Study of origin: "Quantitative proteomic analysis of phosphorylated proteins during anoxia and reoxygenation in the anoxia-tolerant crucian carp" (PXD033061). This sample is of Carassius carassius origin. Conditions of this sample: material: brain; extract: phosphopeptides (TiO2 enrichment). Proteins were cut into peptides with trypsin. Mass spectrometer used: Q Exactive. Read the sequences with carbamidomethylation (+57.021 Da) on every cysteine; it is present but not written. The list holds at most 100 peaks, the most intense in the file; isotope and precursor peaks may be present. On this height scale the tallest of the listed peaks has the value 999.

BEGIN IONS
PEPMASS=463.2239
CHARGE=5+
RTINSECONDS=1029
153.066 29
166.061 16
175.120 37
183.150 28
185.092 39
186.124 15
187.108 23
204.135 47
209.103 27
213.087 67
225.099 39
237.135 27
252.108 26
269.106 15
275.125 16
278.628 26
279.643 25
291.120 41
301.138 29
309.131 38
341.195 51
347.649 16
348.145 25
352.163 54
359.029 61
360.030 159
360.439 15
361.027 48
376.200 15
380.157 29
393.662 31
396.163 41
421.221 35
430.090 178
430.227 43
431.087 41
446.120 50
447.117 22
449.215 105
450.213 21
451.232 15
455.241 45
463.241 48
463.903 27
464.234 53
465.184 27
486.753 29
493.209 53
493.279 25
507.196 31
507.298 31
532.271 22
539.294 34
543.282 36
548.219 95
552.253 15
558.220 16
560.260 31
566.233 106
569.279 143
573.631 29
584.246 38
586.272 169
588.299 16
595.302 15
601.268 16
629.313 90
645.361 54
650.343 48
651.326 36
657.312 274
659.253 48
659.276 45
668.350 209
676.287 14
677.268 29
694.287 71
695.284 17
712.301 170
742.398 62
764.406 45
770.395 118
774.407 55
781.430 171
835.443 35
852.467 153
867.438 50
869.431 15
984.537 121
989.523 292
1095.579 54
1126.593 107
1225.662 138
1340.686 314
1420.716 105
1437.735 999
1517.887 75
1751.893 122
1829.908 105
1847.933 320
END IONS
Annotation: {"204.14": "y2 +GK", "341.20": "y3 +H", "455.24": "y4 +N", "569.28": "y5 +N", "668.35": "y6 +V", "781.43": "y7 +I", "852.47": "y8 +A", "989.52": "y9 +H", "1126.59": "y10 +H", "376.20": "y10+++", "1225.66": "y11 +V", "1340.69": "y12 +D", "1437.74": "y13 +P", "1829.91": "y16 +TQY", "309.13": "b3 +GNH", "396.16": "b4 +S", "584.25": "b6 +ST", "712.30": "b7 +Q", "186.12": "y2-H2O", "187.11": "y2-NH3", "552.25": "y5-NH3", "651.33": "y6-NH3", "764.41": "y7-NH3", "835.44": "y8-NH3", "486.75": "y9-NH3++", "1420.72": "y13-NH3", "291.12": "b3-H2O", "465.18": "b5-H2O", "566.23": "b6-H2O", "694.29": "b7-H2O", "347.65": "b7-H2O++", "348.15": "b7-NH3++", "185.09": "internal-PD-CO", "209.10": "internal-HA", "213.09": "internal-PD", "225.10": "internal-HS", "237.14": "internal-VH", "252.11": "internal-NH", "275.13": "internal-HH", "352.16": "internal-DVH", "449.22": "internal-PDVH", "586.27": "internal-PDVHH", "657.31": "internal-PDVHHA"}
Possible peptides:
#1 GNHSSTQYPDVHHAIVNNHGK, probability 0.99
Modifications: none | Chemical formula: C98H146N34O32 | Calculated monoisotopic mass: 2311.0842 Da | Explained intensity: 61% | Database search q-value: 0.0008 | Protein: Malate dehydrogenase (LOC113046895, A0A6P6JXP0) | Position in protein: 202-222 | Neutral mass: 2311.083 Da | Cleavage: one end was not made by the enzyme | Residues the ladder does not order: G1-H3, G20-K21